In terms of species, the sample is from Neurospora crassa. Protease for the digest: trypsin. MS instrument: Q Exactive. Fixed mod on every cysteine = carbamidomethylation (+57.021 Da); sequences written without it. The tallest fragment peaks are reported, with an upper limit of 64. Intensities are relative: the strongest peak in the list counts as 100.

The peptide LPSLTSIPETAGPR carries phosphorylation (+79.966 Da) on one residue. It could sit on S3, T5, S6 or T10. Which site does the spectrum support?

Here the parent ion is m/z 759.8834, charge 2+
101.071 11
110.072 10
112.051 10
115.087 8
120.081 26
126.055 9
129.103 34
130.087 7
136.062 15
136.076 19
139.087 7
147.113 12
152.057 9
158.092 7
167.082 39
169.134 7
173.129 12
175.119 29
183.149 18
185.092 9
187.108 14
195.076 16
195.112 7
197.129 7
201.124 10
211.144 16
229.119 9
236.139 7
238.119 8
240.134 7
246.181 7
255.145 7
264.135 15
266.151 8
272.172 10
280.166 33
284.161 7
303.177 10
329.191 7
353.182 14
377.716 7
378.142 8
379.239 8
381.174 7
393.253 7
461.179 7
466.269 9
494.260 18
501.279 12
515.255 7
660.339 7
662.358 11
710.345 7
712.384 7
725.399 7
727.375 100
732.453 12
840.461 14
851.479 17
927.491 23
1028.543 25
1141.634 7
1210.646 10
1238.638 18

Evidence: b_3 at 378.142, y_10 at 1028.543 and y_11 at 1141.634. Fits S3. Does not fit T5. Ion(s) b_3 at 378.142, y_9 at 927.491 and y_10 at 1028.543: match for S3, no match for S6. y_7 at 727.375, y_9 at 927.491 and y_10 at 1028.543 can be explained by S3 but not by T10. The residue carrying it is S3: LPS[+79.9663]LTSIPETAGPR.

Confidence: confident
Fragment matches: y_1 at 175.119 | y_2 at 272.172 | y_3 at 329.191 | y_5 at 501.279 | y_7 at 727.375 | y_8 at 840.461 | y_9 at 927.491 | y_10 at 1028.543 | y_11 at 1141.634 | b_2 at 211.144 | b_3 at 378.142 | y_1-NH3 at 158.092 | y_2-NH3 at 255.145 | y_7-NH3 at 710.345 | y_12-H3PO4 at 1210.646 | b_3-H3PO4 at 280.166 | b_4-H3PO4 at 393.253 | a_2 at 183.149